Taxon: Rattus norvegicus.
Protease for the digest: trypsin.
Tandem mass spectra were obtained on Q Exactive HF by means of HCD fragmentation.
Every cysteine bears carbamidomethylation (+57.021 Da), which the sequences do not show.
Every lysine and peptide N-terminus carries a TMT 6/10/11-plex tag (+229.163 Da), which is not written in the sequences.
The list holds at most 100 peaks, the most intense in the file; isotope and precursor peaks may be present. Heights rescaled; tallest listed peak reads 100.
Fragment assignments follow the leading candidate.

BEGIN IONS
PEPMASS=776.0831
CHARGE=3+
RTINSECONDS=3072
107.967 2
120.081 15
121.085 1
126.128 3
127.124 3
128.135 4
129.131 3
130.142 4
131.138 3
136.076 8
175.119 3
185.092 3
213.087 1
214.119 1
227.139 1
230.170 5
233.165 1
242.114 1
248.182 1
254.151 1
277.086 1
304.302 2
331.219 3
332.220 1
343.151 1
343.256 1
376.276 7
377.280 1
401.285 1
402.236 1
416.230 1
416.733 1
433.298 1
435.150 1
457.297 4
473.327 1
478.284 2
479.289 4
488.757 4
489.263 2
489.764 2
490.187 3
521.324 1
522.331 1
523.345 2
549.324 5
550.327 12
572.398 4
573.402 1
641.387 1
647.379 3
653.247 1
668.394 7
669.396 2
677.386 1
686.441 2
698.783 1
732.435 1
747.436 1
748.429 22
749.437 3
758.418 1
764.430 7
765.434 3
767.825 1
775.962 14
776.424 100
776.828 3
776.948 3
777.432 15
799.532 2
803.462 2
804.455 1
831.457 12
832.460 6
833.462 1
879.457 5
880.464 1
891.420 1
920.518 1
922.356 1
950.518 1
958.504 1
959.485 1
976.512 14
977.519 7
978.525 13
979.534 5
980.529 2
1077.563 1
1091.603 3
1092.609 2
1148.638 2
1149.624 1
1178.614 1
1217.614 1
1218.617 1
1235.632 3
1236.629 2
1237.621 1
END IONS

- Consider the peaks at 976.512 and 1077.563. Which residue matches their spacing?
  Difference 101.051, in line with threonine (T) (residue mass 101.048).

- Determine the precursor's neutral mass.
  Take the m/z, subtract 1.00728, multiply what remains by 3, and you get 2325.227 Da.

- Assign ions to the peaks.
  y1 +R: 175.119
y3 +LI: 401.285
y6 +SFE: 764.430
y7 +N[Deamidated]: 879.457
y8 +P: 976.512
y8²⁺: 488.757
y9 +T: 1077.563
y10 +T: 1178.614
y11 +G: 1235.632
b1 +L: 343.256
b2 +N: 457.297
b5 +PGG: 668.394
b6 +Y: 831.457
b7 +F: 978.525
b8 +I: 1091.603
b9 +G: 1148.638
y8-H2O: 958.504
y8-NH3: 959.485
y11-H2O: 1217.614
a6: 803.462
int PN[Deamidated]-CO: 185.092
int PN[Deamidated]: 213.087
F immonium: 120.081
Y immonium: 136.076
intact tag: 230.170
reporter ion: 126.128
reporter ion: 127.124
reporter ion: 128.135
reporter ion: 129.131
reporter ion: 130.142
reporter ion: 131.138
F immonium M+1: 121.085
y8²⁺ M+1: 489.263
y8²⁺ M+2: 489.764
b5 M+1: 669.396
y6 M+1: 765.434
b6 M+1: 832.460
b6 M+2: 833.462
y7 M+1: 880.464
y8 M+1: 977.519
b7 M+1: 979.534
b7 M+2: 980.529
b8 M+1: 1092.609
y11-H2O M+1: 1218.617
y11 M+1: 1236.629
y11 M+2: 1237.621

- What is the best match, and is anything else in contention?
  LNPGGYFIGTTPN[Deamidated]SFELIR (0.99)